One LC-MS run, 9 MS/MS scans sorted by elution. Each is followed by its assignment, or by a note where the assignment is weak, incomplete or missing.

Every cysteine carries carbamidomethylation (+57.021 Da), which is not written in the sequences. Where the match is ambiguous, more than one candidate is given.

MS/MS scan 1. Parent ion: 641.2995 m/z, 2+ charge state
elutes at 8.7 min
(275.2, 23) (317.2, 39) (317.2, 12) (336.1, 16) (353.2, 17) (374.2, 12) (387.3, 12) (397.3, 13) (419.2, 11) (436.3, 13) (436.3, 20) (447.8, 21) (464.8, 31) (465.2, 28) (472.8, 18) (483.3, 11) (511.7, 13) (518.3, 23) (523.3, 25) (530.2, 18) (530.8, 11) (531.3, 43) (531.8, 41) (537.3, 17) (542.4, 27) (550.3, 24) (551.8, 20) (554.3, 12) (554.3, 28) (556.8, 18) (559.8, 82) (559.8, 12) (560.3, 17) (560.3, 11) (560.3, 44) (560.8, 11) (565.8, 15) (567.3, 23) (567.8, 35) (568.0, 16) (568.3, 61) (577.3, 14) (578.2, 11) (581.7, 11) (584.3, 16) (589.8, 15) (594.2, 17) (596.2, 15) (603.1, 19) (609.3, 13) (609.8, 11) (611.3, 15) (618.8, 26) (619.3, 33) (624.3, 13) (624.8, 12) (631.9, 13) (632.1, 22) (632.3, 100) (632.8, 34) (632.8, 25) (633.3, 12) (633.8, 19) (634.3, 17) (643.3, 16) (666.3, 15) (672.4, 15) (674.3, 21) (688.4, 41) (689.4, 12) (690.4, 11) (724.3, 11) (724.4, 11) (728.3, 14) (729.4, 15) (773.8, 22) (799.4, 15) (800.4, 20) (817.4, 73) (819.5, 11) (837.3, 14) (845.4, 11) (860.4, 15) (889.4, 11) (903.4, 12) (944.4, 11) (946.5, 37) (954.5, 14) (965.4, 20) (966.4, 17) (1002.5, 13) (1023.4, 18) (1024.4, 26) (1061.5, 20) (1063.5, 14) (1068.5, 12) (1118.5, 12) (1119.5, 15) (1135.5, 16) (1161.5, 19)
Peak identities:
  317.2 y3+
  336.1 b3+
  465.2 b4+
  531.3 y9++
  542.4 y5-H2O+
  559.8 y10++
  560.3 y5+
  568.3 b10++
  594.2 b5+
  632.3 parent-H2O++
  688.4 y6+
  689.4 y6+ M+1
  799.4 y7-H2O+
  800.4 y7-NH3+
  817.4 y7+
  837.3 b7+
  946.5 y8+
  965.4 b8+
  1061.5 y9+
  1118.5 y10+ or b10-NH3+
  1135.5 b10+
Rank 1: YGDEEKDKGLQ (0.99)
Formula: C54H84N14O22
Backbone bonds with an ion: 9 of 10
Organism: Homo sapiens

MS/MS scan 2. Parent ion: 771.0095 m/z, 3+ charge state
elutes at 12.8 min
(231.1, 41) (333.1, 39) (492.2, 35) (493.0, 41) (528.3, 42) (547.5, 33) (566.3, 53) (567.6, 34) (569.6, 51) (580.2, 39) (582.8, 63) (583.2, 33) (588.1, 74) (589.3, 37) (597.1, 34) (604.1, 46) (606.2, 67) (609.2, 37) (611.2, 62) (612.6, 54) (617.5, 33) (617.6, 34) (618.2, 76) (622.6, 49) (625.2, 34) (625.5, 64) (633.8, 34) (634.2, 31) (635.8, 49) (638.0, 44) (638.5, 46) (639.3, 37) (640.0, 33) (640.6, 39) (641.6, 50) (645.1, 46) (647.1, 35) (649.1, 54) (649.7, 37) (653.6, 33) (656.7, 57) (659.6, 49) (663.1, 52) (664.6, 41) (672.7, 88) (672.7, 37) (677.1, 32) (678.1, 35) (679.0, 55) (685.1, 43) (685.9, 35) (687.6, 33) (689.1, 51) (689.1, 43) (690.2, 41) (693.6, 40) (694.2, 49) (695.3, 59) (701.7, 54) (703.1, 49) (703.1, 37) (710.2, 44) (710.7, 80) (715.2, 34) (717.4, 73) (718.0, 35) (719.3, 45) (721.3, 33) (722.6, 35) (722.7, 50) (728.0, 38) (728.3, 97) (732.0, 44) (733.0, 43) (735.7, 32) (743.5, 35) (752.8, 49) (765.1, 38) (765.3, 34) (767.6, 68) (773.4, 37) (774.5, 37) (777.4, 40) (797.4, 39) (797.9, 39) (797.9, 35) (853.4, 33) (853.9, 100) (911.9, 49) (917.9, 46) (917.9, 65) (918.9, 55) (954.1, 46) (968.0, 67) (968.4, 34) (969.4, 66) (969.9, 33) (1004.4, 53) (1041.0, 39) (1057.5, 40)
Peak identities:
  231.1 b2+
  567.6 y9++
  606.2 y5+ or b5+
  635.8 y10++
  719.3 b6+
  728.3 y12++
  853.4 y14++ or b14++
  917.9 y15++
  968.4 b16++
  1041.0 y17++
Rank 1: DDFVEIHGKHNERQDDHGY (0.99)
Formula: C98H139N31O35
Backbone bonds with an ion: 7 of 18
Organism: Homo sapiens

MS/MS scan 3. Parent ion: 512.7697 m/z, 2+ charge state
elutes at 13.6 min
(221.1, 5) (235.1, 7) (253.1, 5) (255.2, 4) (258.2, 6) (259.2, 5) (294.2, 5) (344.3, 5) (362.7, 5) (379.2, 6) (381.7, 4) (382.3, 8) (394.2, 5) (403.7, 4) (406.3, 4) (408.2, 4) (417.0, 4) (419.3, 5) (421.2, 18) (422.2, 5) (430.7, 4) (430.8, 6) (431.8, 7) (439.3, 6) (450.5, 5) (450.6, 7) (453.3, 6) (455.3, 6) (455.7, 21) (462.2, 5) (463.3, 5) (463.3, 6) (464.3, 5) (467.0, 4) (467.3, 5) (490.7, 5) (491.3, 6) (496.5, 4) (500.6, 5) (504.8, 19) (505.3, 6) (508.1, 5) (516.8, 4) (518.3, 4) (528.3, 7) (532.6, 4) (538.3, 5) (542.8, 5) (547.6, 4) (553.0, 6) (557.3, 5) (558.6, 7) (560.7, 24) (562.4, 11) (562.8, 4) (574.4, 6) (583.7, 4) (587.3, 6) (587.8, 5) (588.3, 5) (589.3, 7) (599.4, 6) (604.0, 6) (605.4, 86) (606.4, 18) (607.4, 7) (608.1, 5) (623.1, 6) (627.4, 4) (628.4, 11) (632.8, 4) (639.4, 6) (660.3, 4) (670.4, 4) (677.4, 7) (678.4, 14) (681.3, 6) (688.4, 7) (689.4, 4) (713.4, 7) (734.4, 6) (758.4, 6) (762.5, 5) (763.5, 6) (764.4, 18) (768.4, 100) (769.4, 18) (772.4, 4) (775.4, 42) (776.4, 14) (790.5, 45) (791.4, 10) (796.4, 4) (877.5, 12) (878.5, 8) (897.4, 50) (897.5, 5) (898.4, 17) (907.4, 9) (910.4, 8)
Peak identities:
  235.1 y2+
  344.3 b3+
  491.3 b4+
  562.4 b5+
  660.3 b6-NH3+
  677.4 b6+
  681.3 y6+
  772.4 b7-H2O+
  790.5 b7+
  791.4 b7+ M+1
  877.5 b8+
  878.5 b8+ M+1
Rank 1: KSKFADLSE (0.70); alternatively PRPASPALSE (0.05)
More than one sequence is compatible with the scan.

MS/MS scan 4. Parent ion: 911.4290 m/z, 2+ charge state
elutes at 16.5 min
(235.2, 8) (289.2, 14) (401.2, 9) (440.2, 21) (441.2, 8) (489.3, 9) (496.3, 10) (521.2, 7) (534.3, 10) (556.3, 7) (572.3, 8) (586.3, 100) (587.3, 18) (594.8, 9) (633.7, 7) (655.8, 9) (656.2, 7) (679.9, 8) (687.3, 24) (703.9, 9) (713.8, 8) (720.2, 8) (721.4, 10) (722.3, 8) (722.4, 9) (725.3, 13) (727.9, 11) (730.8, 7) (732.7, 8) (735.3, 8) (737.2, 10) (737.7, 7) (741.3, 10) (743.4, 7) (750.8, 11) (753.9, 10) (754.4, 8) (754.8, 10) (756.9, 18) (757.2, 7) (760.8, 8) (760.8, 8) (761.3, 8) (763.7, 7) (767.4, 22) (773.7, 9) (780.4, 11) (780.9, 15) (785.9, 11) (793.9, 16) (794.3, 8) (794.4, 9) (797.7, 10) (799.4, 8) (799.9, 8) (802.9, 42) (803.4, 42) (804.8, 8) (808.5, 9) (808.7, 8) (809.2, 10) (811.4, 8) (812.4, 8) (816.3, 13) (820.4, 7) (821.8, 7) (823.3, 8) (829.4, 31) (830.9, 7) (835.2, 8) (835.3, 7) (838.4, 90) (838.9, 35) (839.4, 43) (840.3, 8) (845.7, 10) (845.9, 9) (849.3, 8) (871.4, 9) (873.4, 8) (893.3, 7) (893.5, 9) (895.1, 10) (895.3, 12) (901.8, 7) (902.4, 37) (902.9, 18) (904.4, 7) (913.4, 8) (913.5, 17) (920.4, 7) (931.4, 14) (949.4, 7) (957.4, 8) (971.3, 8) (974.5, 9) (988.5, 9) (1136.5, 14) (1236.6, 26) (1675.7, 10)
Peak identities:
  235.2 a2+
  289.2 y3+
  489.3 y5+
  586.3 y6+
  587.3 y6+ M+1
  679.9 y13++
  687.3 y7+
  757.2 y8-NH3+
  780.4 y15++
  802.9 b15++
  835.3 b7+
  838.4 b16++
  902.4 parent-H2O++
  974.5 b8-NH3+
  1236.6 b11+
  1675.7 b16+
Rank 1: YVSNEELRGSTPEAAAQ (0.99)
Formula: C76H120N22O30
Backbone bonds with an ion: 9 of 16
Organism: Homo sapiens

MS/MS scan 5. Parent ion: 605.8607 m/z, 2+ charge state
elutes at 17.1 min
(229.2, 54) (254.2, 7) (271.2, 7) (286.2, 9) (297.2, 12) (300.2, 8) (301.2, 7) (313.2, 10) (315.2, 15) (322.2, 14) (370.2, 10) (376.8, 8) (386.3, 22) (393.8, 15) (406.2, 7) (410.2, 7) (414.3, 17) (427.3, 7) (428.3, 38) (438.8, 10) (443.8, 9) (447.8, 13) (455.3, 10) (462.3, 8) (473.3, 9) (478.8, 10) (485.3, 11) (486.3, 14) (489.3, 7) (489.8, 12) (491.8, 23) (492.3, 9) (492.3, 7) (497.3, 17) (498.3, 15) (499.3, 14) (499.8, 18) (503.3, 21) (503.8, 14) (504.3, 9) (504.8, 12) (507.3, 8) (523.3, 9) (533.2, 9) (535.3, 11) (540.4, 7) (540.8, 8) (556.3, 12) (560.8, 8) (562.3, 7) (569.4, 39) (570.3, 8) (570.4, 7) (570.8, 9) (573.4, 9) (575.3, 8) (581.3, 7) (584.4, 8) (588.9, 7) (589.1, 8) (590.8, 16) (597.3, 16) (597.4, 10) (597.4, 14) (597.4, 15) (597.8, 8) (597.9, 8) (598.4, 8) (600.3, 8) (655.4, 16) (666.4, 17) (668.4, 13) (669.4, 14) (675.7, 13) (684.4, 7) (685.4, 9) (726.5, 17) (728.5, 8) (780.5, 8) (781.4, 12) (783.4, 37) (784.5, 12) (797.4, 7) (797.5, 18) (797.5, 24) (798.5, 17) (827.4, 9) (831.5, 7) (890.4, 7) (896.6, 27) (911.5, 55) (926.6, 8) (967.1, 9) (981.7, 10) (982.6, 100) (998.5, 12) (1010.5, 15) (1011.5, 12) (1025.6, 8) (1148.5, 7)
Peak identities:
  229.2 y2+
  297.2 b3-H2O+
  300.2 y3+
  315.2 b3+
  386.3 a4+
  410.2 y4-H2O+
  414.3 b4+
  428.3 y4+
  485.3 b5+
  540.4 b11++
  556.3 b6+
  655.4 y6+
  666.4 b7-H2O+
  684.4 b7+
  726.5 y7+
  780.5 y8-NH3+
  783.4 b8+
  784.5 b8+ M+1
  797.5 y8+
  896.6 y9+
  911.5 b9+
  982.6 b10+
  1025.6 y10+
Rank 1: GKEVAAQVKAPL (0.99)
Formula: C54H95N15O16
Backbone bonds with an ion: 10 of 11
Organism: Homo sapiens

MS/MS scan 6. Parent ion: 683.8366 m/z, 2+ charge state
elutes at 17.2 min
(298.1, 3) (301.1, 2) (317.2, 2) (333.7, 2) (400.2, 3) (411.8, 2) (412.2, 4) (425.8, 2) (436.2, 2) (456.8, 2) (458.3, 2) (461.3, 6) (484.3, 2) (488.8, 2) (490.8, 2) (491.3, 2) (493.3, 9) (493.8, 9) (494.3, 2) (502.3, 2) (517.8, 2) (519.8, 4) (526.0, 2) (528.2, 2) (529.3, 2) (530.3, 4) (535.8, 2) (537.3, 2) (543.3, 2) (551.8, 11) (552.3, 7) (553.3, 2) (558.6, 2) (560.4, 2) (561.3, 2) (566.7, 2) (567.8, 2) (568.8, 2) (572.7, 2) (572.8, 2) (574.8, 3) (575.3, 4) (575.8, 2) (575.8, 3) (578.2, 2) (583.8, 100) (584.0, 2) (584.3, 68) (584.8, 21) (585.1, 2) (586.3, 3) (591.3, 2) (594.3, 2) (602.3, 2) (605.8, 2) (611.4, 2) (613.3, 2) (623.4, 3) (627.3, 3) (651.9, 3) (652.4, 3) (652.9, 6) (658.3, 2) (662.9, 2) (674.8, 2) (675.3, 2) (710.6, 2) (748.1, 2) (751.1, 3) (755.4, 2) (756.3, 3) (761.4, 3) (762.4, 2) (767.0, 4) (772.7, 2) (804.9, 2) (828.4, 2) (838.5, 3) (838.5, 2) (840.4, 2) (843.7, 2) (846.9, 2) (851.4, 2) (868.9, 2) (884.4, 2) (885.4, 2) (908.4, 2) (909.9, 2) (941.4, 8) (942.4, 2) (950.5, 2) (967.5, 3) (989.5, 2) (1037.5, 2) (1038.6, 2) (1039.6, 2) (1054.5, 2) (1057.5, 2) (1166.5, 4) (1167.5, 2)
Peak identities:
  298.1 b3+
  400.2 y3+
  583.8 y10++
  627.3 y5+
  755.4 y6+
  884.4 y7+
  885.4 y7+ M+1
  941.4 y8+
  942.4 y8+ M+1
  967.5 b9+
  1166.5 y10+
Rank 1: SLPQGEKVQAM[Oxidation]Y (0.99)
Formula: C59H95N15O20S
Backbone bonds with an ion: 7 of 11
Organism: Homo sapiens

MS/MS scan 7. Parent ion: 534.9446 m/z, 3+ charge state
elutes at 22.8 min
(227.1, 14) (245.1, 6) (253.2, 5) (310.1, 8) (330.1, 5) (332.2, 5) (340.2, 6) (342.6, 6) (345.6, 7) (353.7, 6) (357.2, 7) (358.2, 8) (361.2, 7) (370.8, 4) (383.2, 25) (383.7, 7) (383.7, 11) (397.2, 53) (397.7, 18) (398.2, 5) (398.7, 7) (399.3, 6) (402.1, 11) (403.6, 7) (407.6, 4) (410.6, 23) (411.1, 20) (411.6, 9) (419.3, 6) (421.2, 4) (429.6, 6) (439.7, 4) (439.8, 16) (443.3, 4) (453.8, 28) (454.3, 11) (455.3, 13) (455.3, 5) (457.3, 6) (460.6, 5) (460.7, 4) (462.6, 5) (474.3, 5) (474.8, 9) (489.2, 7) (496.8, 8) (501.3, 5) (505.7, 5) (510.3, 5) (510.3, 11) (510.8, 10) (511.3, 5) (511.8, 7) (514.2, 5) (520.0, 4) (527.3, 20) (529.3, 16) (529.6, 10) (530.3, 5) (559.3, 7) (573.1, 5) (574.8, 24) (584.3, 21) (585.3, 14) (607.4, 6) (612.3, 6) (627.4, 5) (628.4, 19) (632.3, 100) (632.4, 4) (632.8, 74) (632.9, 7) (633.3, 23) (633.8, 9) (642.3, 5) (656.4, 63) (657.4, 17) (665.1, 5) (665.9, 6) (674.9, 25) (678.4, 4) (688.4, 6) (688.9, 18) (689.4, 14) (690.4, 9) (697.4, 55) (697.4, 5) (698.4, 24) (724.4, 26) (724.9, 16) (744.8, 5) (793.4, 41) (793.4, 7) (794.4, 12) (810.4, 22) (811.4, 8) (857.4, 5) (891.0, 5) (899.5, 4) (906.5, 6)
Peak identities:
  227.1 y2+
  253.2 b2-NH3+
  340.2 y3+
  397.2 b6++
  399.3 b3+
  453.8 b7++
  455.3 y4+
  474.3 y8++
  510.3 b8++ or b4-NH3+
  527.3 b4+
  529.3 parent-H2O+++
  574.8 b9++
  584.3 y5+
  628.4 a5+
  632.3 b10++
  656.4 b5+
  657.4 b5+ M+1
  688.9 b11++
  697.4 y6+
  793.4 b6+
  810.4 y7+
  811.4 y7+ M+1
  906.5 b7+
Rank 1: RLEQEHLLEDIAH (0.90)
Formula: C69H111N21O23
Backbone bonds with an ion: 9 of 12

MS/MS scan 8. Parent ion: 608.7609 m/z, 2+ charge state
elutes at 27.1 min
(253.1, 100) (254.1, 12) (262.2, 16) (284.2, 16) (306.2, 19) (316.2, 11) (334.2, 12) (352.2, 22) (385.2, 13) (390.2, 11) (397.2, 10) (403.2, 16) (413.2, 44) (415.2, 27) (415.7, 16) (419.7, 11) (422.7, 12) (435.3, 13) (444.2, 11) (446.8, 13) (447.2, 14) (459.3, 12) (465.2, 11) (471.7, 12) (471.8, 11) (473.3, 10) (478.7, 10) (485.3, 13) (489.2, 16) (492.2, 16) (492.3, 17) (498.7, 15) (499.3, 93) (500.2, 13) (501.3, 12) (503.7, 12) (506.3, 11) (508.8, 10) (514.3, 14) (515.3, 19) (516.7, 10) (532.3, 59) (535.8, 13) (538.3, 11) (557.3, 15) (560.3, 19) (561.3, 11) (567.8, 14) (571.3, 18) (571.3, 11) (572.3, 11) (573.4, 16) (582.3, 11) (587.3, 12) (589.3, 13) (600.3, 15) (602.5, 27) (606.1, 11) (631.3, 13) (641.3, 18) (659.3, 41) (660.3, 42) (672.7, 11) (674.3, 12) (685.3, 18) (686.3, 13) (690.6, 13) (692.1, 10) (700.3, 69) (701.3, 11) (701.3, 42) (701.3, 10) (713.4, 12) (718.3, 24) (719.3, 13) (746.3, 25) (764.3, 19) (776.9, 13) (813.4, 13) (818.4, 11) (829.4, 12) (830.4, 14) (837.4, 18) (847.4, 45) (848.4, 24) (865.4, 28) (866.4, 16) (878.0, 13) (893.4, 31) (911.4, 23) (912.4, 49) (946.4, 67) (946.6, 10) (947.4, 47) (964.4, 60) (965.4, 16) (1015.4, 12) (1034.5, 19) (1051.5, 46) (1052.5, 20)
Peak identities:
  253.1 y2+
  306.2 b3+
  352.2 y3+
  385.2 b4-H2O+
  403.2 b4+
  499.3 y4+
  500.2 y4+ M+1
  514.3 b5-H2O+
  532.3 b5+
  571.3 b6-H2O+
  589.3 b6+
  685.3 y6+
  700.3 b7-H2O+
  701.3 b7-H2O+ M+1
  718.3 b7+
  719.3 b7+ M+1
  847.4 b8-H2O+
  848.4 b8-H2O+ M+1
  865.4 b8+
  866.4 b8+ M+1
  911.4 y8+
  946.4 b9-H2O+
  964.4 b9+
  965.4 b9+ M+1
  1051.5 b10+
  1052.5 b10+ M+1
Rank 1: FGTPEGEFVSM[Oxidation] (0.99)
Formula: C54H77N11O19S
Backbone bonds with an ion: 8 of 10
Organism: Homo sapiens

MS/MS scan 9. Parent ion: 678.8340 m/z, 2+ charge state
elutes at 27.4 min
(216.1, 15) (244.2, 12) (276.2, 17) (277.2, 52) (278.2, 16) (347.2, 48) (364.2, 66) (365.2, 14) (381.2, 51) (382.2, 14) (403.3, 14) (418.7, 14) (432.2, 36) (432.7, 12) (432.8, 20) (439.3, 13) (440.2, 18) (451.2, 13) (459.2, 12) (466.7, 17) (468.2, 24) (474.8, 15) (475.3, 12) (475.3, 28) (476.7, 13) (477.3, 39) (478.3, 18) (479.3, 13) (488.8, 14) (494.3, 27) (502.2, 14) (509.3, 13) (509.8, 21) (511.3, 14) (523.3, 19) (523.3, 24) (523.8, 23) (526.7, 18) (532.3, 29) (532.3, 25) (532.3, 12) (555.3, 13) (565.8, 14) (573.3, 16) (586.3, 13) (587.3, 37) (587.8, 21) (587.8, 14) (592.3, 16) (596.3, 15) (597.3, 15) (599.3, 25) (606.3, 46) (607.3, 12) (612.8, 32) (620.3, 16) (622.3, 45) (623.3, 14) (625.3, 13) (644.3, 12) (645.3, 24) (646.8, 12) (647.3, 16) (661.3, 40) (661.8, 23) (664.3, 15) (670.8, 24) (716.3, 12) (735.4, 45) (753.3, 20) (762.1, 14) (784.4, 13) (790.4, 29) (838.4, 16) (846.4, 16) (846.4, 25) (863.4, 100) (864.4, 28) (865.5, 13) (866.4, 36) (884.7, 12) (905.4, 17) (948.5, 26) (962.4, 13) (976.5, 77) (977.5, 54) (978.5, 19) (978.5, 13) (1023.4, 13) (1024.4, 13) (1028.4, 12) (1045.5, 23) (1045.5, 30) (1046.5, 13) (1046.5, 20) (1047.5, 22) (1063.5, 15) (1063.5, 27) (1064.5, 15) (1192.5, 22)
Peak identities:
  276.2 y2-H2O+
  277.2 y2-NH3+
  347.2 b3+
  364.2 y3-NH3+
  365.2 y3-NH3+ M+1
  381.2 y3+
  382.2 y3+ M+1
  432.2 b7++
  475.3 b4+
  477.3 y4-NH3+
  494.3 y4+
  606.3 b5+
  607.3 b5+ M+1
  622.3 y5+
  623.3 y5+ M+1
  735.4 b6+
  846.4 b7-NH3+
  863.4 b7+
  976.5 b8+
  977.5 b8+ M+1
  1045.5 b9-H2O+
  1063.5 b9+
  1064.5 b9+ M+1
Rank 1: AFKQMEQISQF (0.99)
Formula: C61H93N15O18S
Backbone bonds with an ion: 7 of 10

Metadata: The sample was prepared from Homo sapiens. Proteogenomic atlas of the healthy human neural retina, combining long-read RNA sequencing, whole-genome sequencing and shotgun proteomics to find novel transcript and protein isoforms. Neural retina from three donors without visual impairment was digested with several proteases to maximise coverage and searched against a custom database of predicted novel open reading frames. The sample: material: neural retina; clinical group: healthy (no visual impairment). The digestion used chymotrypsin. Spectra were acquired on timsTOF Pro 2. MS2 resolution: low (0.5 m/z tolerance).